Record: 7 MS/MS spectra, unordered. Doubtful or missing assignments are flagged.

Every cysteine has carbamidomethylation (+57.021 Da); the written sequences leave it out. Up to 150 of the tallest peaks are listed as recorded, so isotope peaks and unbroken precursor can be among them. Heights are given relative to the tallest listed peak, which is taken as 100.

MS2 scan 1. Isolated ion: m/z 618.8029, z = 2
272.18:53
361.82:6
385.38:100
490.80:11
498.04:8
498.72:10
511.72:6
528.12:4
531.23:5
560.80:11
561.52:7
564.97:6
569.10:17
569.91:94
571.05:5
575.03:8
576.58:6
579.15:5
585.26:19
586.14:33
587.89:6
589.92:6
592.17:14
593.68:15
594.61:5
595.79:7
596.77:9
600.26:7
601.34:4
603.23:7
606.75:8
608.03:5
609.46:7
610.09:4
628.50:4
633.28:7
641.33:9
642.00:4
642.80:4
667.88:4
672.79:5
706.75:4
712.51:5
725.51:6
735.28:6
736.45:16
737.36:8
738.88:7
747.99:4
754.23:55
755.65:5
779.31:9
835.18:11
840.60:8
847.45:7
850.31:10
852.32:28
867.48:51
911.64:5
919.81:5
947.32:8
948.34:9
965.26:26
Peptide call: SAS[Phospho]ADNLILPR
Confidence in the match: 70%
Also possible: S[Phospho]ASADNLILPR, 30%
What each peak is, taking the likeliest candidate: 272.18 = y2, 385.38 = y3, 490.80 = y9-98(2+), 528.12 = b6-98, 569.91 = prec-98(2+), 641.33 = b7-98, 725.51 = y6, 754.23 = b8-98, 835.18 = b8-17, 840.60 = y7, 852.32 = b8, 867.48 = b9-98, 911.64 = y8, 948.34 = b9-17, 965.26 = b9

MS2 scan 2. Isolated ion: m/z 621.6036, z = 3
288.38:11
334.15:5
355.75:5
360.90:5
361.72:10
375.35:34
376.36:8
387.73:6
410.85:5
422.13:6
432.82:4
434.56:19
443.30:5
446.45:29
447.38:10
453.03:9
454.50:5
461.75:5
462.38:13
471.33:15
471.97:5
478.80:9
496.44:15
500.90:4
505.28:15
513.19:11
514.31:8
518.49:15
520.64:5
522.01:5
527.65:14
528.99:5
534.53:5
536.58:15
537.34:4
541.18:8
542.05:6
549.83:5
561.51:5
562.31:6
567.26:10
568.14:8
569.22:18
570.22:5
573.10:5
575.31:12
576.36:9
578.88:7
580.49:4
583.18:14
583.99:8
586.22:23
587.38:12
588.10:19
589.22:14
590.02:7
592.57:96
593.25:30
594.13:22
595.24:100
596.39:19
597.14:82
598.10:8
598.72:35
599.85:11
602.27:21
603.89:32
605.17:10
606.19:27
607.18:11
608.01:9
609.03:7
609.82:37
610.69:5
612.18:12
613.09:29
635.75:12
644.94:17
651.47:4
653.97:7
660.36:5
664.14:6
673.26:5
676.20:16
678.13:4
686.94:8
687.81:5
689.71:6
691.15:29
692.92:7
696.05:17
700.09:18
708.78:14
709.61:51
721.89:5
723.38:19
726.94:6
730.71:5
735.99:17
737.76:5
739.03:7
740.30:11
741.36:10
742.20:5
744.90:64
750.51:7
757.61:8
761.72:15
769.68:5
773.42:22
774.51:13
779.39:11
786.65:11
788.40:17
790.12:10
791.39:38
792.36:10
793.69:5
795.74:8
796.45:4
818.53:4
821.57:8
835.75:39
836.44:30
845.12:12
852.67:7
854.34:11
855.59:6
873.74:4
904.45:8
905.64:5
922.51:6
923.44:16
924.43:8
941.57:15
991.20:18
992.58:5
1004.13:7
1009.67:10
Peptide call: RGS[Phospho]GDTSISMDTEASIR
Confidence in the match: 85%
Also possible: RGSGDT[Phospho]SISMDTEASIR, 10%
Modified residues: phosphorylation on S3
What each peak is, taking the likeliest candidate: 288.38 = y2, 375.35 = y3, 376.36 = y3 iso1, 446.45 = y4, 447.38 = y4 iso1, 471.33 = b9(2+), 505.28 = y9(2+), 575.31 = y5, 644.94 = b12(2+), 660.36 = b13-98(2+), 696.05 = b14-98(2+), 709.61 = b13(2+), 723.38 = b7-18, 744.90 = b14(2+), 788.40 = b15(2+), 791.39 = y7, 792.36 = y7 iso1, 845.12 = b16(2+) or y16-18(2+), 854.34 = b8 or y16(2+), 922.51 = y8, 941.57 = b9, 1009.67 = y9

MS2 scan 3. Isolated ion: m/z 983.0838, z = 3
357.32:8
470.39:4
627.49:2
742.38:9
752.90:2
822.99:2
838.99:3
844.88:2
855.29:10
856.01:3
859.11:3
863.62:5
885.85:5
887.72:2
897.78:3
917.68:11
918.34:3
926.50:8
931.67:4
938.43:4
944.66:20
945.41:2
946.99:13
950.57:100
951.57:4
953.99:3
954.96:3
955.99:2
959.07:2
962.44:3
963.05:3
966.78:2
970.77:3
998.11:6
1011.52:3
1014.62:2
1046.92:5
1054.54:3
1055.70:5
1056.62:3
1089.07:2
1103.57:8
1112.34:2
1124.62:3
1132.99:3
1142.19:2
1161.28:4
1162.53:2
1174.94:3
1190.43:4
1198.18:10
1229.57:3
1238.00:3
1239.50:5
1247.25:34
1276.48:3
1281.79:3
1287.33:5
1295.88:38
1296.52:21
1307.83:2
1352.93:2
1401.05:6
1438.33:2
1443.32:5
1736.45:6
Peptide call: REDLLDLAES[Phospho]PNAS[Phospho]DTECGDEIPLK
Confidence in the match: 95%
Also possible: none close
Modified residues: phosphorylation on S10 and phosphorylation on S14
What each peak is: 357.32 = y3, 470.39 = y4, 627.49 = b5, 742.38 = b6, 844.88 = b15-98(2+), 855.29 = b7, 863.62 = y15(2+), 897.78 = y16-98(2+), 926.50 = b8, 944.66 = b16(2+), 946.99 = y16(2+), 950.57 = prec-98(3+), 962.44 = y17-98(2+), 998.11 = y18-98(2+), 1011.52 = y17(2+), 1046.92 = y18(2+), 1054.54 = y19-98(2+), 1055.70 = b9, 1056.62 = b9 iso1, 1089.07 = b18(2+), 1103.57 = y19(2+), 1124.62 = b10-98, 1174.94 = b20(2+), 1190.43 = b21-98(2+), 1239.50 = b21(2+), 1247.25 = b22-98(2+), 1276.48 = y11, 1295.88 = b22(2+) or b23-98(2+), 1401.05 = b24(2+)

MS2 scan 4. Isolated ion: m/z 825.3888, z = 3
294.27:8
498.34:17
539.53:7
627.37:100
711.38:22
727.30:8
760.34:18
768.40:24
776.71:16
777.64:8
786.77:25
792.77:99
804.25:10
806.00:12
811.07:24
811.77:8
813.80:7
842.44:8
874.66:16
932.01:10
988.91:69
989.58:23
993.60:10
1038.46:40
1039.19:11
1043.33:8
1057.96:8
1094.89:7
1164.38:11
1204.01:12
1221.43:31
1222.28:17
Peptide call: GDLLVNDNPDPAPLS[Phospho]PELQDFK
Confidence in the match: 90%
Also possible: none close
Modified residues: phosphorylation on S15
What each peak is: 294.27 = y2, 498.34 = b5, 627.37 = y10(2+), 711.38 = y12(2+), 727.30 = b7, 760.34 = y13-17(2+) or y13-18(2+), 768.40 = y14-98(2+), 792.77 = prec-98(3+), 874.66 = y15(2+), 932.01 = y16(2+), 988.91 = y17(2+), 1038.46 = y18(2+), 1043.33 = y8, 1094.89 = y19(2+), 1164.38 = b21(2+), 1221.43 = b12, 1222.28 = b12 iso1

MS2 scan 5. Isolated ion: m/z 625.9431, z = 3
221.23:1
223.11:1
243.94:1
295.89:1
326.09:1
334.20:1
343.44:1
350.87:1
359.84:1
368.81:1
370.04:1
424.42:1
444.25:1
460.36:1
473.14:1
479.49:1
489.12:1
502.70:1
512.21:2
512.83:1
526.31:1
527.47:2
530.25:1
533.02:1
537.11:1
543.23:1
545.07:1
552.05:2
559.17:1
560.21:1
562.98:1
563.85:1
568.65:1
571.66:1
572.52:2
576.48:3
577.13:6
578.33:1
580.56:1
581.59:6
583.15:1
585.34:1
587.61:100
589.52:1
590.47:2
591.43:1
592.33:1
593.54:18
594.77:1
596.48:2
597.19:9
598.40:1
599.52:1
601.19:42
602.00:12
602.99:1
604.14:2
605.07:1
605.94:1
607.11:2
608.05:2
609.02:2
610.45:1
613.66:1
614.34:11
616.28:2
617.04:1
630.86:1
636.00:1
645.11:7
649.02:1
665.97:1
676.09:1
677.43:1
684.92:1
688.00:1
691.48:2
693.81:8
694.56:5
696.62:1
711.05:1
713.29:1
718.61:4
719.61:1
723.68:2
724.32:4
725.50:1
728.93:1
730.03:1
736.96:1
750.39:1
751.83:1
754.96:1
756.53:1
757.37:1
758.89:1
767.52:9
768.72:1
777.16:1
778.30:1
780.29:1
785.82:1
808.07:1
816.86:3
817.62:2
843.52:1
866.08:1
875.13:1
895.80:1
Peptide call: QDVFGEGS[Phospho]EERKETGK
Confidence in the match: 80%
Also possible: QDVFGEGSEERKET[Phospho]GK, 20%
What each peak is, taking the likeliest candidate: 593.54 = prec-98(3+), 601.19 = y10(2+), 645.11 = y12-98(2+), 693.81 = y12(2+), 767.52 = y13(2+)

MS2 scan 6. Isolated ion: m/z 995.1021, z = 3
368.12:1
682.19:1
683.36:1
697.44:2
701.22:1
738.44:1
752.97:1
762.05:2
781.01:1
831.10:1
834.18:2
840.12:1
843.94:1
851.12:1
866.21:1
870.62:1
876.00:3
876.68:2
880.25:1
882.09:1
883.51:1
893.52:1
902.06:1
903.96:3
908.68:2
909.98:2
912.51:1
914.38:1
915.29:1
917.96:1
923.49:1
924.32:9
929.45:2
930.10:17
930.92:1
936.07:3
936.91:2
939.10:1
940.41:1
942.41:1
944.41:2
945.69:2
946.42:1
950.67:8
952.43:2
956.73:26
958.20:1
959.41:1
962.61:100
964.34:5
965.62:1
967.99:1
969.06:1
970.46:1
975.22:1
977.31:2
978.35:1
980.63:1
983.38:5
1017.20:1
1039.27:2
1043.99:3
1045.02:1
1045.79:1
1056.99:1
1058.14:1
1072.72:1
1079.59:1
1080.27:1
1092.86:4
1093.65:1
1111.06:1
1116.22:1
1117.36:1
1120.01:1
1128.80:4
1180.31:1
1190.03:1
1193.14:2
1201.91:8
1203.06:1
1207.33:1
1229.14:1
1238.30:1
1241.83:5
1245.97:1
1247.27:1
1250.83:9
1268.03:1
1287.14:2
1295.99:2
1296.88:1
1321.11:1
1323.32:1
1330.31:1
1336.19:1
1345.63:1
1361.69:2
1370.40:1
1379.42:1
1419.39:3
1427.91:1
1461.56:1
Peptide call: TGTGS[Phospho]PFAGNS[Phospho]PAREGEQDAGSLKDVFK
Confidence in the match: 75%
Also possible: T[Phospho]GTGSPFAGNS[Phospho]PAREGEQDAGSLKDVFK, 10%; TGT[Phospho]GSPFAGNS[Phospho]PAREGEQDAGSLKDVFK, 10%
What each peak is, taking the likeliest candidate: 903.96 = b18-98(2+), 924.32 = y17(2+), 952.43 = b10-18, 962.61 = prec-98(3+), 1039.27 = b11-98, 1043.99 = y20-98(2+), 1092.86 = y20(2+), 1128.80 = y21(2+), 1193.14 = y22-18(2+), 1250.83 = y23(2+), 1419.39 = b27(2+)

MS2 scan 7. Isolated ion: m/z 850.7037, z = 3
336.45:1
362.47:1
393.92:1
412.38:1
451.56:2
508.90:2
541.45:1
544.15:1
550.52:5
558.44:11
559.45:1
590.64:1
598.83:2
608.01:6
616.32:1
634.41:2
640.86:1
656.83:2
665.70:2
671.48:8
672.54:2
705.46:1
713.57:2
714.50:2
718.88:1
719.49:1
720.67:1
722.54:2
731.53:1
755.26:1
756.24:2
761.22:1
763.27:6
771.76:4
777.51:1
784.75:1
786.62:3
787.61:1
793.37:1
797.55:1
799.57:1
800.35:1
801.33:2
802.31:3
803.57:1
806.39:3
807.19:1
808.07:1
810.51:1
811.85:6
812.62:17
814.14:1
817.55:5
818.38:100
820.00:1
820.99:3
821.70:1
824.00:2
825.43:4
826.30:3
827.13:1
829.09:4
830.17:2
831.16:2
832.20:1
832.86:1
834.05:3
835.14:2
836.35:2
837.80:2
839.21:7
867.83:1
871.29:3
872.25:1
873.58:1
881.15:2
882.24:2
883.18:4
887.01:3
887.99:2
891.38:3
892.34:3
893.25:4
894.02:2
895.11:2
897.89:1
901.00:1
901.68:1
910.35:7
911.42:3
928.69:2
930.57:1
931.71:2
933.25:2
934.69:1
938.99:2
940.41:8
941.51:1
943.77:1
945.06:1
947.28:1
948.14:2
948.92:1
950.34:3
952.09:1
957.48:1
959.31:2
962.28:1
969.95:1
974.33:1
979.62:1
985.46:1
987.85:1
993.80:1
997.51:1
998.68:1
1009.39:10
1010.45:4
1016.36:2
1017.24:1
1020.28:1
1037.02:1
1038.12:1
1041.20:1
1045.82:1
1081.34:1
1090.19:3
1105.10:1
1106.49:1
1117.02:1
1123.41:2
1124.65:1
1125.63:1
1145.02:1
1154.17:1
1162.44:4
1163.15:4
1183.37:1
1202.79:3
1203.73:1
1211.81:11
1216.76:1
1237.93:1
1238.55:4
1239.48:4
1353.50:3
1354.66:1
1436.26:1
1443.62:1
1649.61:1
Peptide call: KGGEFDEFVNDDT[Phospho]DDDLPVSKK
Confidence in the match: 99%
Also possible: none close
Modified residues: phosphorylation on T13
What each peak is: 558.44 = y5, 559.45 = y5 iso1, 656.83 = y11(2+), 671.48 = y6, 672.54 = y6 iso1, 714.50 = y12(2+), 722.54 = y13-98(2+), 763.27 = b7, 811.85 = y14-18(2+), 812.62 = y14-17(2+), 818.38 = prec-98(3+), 820.99 = y14(2+), 825.43 = b14(2+), 834.05 = b15-98(2+), 891.38 = b16-98(2+), 892.34 = b8-18, 893.25 = b8-17, 910.35 = b8, 911.42 = b8 iso1, 940.41 = b16(2+), 1009.39 = b9, 1010.45 = b9 iso1, 1123.41 = b10, 1162.44 = y21-98(2+), 1211.81 = y21(2+), 1238.55 = b11, 1239.48 = b11 iso1, 1353.50 = b12, 1354.66 = b12 iso1

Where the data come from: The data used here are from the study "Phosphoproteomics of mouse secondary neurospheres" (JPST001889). The biological material was derived from Mus musculus. The protease used was trypsin. Tandem mass spectra were obtained on LTQ Orbitrap. Fragment masses are of low resolution, good to about 0.5 m/z.